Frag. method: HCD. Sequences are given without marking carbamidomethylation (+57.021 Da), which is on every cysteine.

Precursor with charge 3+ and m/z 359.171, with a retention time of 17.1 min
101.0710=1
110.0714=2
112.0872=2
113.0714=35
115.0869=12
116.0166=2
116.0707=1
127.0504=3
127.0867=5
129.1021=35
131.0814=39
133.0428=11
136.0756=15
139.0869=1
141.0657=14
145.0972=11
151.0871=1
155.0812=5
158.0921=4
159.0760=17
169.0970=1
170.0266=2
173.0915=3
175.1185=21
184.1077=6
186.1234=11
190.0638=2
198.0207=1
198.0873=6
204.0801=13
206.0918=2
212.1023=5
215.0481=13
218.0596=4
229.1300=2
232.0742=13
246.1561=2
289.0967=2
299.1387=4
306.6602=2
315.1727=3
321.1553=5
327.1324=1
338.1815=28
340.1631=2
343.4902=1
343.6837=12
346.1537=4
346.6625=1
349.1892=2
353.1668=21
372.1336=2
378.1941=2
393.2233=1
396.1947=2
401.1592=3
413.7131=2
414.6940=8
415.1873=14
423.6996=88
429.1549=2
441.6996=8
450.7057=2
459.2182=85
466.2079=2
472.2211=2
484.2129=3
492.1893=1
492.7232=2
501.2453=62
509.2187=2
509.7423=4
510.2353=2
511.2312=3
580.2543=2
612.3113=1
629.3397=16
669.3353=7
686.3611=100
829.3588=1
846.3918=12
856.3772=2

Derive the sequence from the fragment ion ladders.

The precursor at m/z 359.171, charge 3+, has a neutral mass of 1074.491 Da.

The y ions, taken from the C-terminus, build up from water plus a proton (19.018):
y1 175.1185: +156.1007 = R
y2 338.1815: +163.0630 = Y
y3 501.2453: +163.0638 = Y
y4 629.3397: +128.0944 = K
y5 686.3611: +57.0214 = G
y6 846.3918: +160.0307 = C(+57.02)
Final y -> MH+: 229.11 = a mass that would fit Q + T

Reading, N- to C-terminus: {229.11}CGKYYR (unresolved stretches are given as masses).

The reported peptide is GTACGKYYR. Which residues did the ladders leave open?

The gap of 229.11 is GTA, calculated 229.106.
Its calculated mass is 1074.492 Da, and the precursor gives 1074.491.

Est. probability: 0.99
Labelled peaks: 686.3611 is y5 | 423.6996 is y6++ | 459.2182 is y7++ | 501.2453 is y3 | 131.0814 is a2 | 338.1815 is y2 | 353.1668 is precursor-H2O+++ | 175.1185 is y1 | 159.0760 is b2 | 629.3397 is y4 | 136.0756 is immonium Y | 415.1873 is y6-NH3++ | 141.0657 is b2-H2O | 204.0801 is int(AC-CO) | 232.0742 is int(AC) | 343.6837 is y5++ | 846.3918 is y6 | 145.0972 is int(TA-CO) | 186.1234 is int(GK) | 133.0428 is immonium C(cam) | 669.3353 is y5-NH3 | 212.1023 is b3-H2O | 321.1553 is y2-NH3 | 155.0812 is int(TA-H2O) | 158.0921 is y1-NH3 | 346.1537 is int(CGK) | 299.1387 is int(YY-CO) | 509.7423 is y8++ | 218.0596 is int(CG) | 173.0915 is int(TA) | 315.1727 is y4++ | 349.1892 is int(GKY) | 372.1336 is b4-H2O | 509.2187 is int(CGKY) | 429.1549 is b5-H2O | 112.0872 is immonium R-NH3 | 289.0967 is int(ACG) | 450.7057 is y7-NH3++ | 306.6602 is y4-NH3++ | 190.0638 is int(CG-CO) | 340.1631 is y8+++ | 829.3588 is y6-NH3 | 327.1324 is int(YY) | 612.3113 is y4-NH3